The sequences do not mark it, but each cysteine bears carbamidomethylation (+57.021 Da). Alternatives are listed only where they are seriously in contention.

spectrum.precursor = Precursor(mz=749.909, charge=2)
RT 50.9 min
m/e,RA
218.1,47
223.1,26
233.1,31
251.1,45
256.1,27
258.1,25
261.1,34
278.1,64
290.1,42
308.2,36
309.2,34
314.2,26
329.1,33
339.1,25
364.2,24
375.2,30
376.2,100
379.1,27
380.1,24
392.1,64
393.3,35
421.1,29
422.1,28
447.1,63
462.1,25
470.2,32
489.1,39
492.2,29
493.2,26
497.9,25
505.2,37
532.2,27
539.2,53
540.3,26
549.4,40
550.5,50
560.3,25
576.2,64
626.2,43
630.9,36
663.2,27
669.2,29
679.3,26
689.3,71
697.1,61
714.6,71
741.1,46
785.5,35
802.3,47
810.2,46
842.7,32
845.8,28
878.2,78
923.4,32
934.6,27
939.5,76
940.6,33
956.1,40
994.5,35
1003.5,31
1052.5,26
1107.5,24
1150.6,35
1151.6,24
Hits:
  APYDLHILALNMK, high
PTMs: none; Theoretical neutral mass: 1497.8014 Da; Share of listed intensity explained: 38%; Neutral mass: 1497.803 Da
Fragment matches: 278.1 -> y2, 314.2 -> b3-H2O, 392.1 -> y3, 447.1 -> b4, 470.2 -> y8++, 497.9 -> b9++, 505.2 -> y4, 532.2 -> a5, 560.3 -> b5, 576.2 -> y5, 669.2 -> a6, 679.3 -> b6-H2O, 689.3 -> y6, 714.6 -> y12++, 741.1 -> parent-H2O++, 802.3 -> y7, 923.4 -> b8, 939.5 -> y8, 940.6 -> y8 isotope, 994.5 -> b9, 1052.5 -> y9, 1107.5 -> b10

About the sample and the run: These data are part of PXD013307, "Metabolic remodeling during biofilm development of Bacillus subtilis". Species: Bacillus subtilis subsp. subtilis NCIB 3610 = ATCC 6051 = DSM 10. Time-resolved study of metabolic remodeling during pellicle biofilm development in Bacillus subtilis, combining metabolomics, transcriptomics and proteomics. Biofilm cells were sampled at time points from 8 to 32 hours of growth; these runs are proteomic analyses of late biofilm time points. Cell pellets lysed in 6 M guanidine HCl with heating, methanol precipitation, reduction/alkylation (TCEP/CAA) in urea, overnight trypsin digestion, Strata-X desalting; peptides analysed by nanoLC-MS/MS on Orbitrap instruments. Sample details: strain: NCIB 3610; material: pellicle biofilm cells; time: 28 h. Proteins were proteolysed with trypsin. Fragmentation method: HCD. Low-resolution MS/MS; allow 0.5 m/z on fragment masses.